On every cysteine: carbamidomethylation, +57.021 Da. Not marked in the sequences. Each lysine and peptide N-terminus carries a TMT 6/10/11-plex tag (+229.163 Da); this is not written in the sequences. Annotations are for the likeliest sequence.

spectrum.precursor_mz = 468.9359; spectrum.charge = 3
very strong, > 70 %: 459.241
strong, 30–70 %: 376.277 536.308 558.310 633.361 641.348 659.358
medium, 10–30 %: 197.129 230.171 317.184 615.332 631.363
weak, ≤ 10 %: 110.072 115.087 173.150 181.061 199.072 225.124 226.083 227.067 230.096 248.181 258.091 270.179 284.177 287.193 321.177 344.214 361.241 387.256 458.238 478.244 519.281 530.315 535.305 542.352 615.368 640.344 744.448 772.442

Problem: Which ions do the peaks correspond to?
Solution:
230.096,int. PC-28
230.171,tag ion
258.091,int. PC
287.193,b1
317.184,y3^2+
344.214,b2
376.277,y1
459.241,b3
519.281,y2-17
530.315,a4
536.308,y2
558.310,b4
631.363,a5
633.361,y3
641.348,b5-18
659.358,b5
744.448,a6
772.442,b6

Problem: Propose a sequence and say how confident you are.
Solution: GGN[Deamidated]VTLPCK
Probability correct: 0.99

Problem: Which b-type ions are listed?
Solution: b1, b2, b3, b4, b5 and b6.